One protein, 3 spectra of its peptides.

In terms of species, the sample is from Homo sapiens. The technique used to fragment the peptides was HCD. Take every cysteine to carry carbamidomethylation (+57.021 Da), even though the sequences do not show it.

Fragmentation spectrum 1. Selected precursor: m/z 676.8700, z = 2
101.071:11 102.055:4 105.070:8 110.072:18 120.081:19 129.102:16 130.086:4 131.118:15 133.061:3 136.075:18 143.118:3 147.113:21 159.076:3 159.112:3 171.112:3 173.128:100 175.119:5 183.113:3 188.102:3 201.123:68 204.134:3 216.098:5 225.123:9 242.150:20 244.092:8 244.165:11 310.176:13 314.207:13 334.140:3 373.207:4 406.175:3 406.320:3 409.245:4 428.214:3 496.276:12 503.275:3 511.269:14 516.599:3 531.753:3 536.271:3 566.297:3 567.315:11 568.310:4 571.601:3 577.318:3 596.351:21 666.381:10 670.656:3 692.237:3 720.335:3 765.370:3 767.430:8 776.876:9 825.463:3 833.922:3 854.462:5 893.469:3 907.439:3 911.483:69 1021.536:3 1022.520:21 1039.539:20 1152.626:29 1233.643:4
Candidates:
1) TVLQGSTVASVYK, 90%
Fragment assignments:
- 101.071: immonium Q
- 129.102: y1-H2O
- 130.086: y1-NH3
- 136.075: immonium Y
- 143.118: internal VA-CO
- 147.113: y1
- 159.076: internal AS
- 171.112: internal VA
- 173.128: a2
- 183.113: b2-H2O
- 201.123: b2
- 242.150: internal LQ
- 310.176: y2
- 314.207: b3
- 409.245: y3
- 496.276: y4
- 511.269: y10-H2O++
- 567.315: y5
- 568.310: b6-H2O
- 666.381: y6
- 767.430: y7
- 854.462: y8
- 893.469: y9-H2O
- 911.483: y9
- 1021.536: y10-H2O
- 1022.520: y10-NH3
- 1039.539: y10
- 1152.626: y11

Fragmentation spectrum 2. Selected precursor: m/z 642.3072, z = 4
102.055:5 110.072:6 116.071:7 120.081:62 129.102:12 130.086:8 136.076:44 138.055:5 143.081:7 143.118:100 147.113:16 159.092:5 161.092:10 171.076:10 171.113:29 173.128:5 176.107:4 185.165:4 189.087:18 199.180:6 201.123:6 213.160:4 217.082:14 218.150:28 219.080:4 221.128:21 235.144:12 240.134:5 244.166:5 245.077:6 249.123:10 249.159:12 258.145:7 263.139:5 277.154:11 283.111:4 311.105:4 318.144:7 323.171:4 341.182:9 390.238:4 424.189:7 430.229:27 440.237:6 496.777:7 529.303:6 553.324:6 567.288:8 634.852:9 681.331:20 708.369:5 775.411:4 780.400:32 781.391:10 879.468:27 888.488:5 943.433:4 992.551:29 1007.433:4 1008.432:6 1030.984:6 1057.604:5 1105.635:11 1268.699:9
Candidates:
1) GISTFTDEDNAM(ox)YLLVVNHPDAK, 99%
Fragment assignments:
- 102.055: immonium E
- 110.072: immonium H
- 120.081: immonium F
- 129.102: y1-H2O
- 130.086: y1-NH3
- 136.076: immonium Y
- 143.118: a2
- 147.113: y1
- 161.092: internal ST-CO
- 171.076: internal ST-H2O
- 171.113: b2
- 185.165: internal LV-CO
- 189.087: internal ST
- 201.123: y2-NH3
- 213.160: internal LV
- 217.082: internal TD
- 218.150: y2
- 219.080: internal AM(ox)
- 221.128: internal TF-CO
- 240.134: b3-H2O
- 245.077: internal DE
- 249.123: internal TF
- 249.159: internal YL-CO
- 258.145: b3
- 277.154: internal YL
- 283.111: internal M(ox)Y-CO
- 311.105: internal M(ox)Y
- 341.182: b4-H2O
- 390.238: internal YLL
- 424.189: internal M(ox)YL
- 430.229: y4
- 440.237: y8++
- 496.777: y9++
- 553.324: y10++
- 567.288: y5
- 634.852: y11++
- 681.331: y6
- 708.369: y12++
- 780.400: y7
- 879.468: y8
- 992.551: y9
- 1030.984: y18++
- 1105.635: y10
- 1268.699: y11

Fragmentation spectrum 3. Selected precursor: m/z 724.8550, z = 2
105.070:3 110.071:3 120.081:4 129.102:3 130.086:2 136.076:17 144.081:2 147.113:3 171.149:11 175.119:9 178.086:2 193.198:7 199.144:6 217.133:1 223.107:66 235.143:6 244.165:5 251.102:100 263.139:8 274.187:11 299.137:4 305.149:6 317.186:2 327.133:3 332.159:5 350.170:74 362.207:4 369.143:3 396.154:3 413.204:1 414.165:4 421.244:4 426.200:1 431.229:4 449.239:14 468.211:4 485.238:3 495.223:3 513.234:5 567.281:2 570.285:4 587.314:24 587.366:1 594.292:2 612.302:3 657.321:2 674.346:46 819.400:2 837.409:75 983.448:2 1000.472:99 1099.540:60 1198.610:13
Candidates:
1) SYVVYYSPSEVR, 99%
Fragment assignments:
- 136.076: immonium Y
- 171.149: internal VV-CO
- 175.119: y1
- 199.144: internal VV
- 223.107: a2
- 235.143: internal YV-CO
- 251.102: b2
- 263.139: internal YV
- 274.187: y2
- 299.137: internal YY-CO
- 327.133: internal YY
- 332.159: b3-H2O
- 350.170: b3
- 362.207: internal YVV
- 396.154: internal YYS-H2O
- 413.204: internal PSEV
- 414.165: internal YYS
- 421.244: a4
- 426.200: internal VYY
- 431.229: b4-H2O
- 449.239: b4
- 513.234: internal VYYS
- 570.285: y5-NH3
- 587.314: y5
- 594.292: b5-H2O
- 612.302: b5
- 657.321: y6-NH3
- 674.346: y6
- 819.400: y7-H2O
- 837.409: y7
- 983.448: y8-NH3
- 1000.472: y8
- 1099.540: y9
- 1198.610: y10

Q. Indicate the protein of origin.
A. Serum paraoxonase/arylesterase 1 (PON1, P27169).

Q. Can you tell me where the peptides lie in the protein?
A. GISTFTDEDNAMYLLVVNHPDAK (116-138), SYVVYYSPSEVR (203-214), TVLQGSTVASVYK (326-338).

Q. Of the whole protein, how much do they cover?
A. 14% of the sequence (48 out of 355 residues).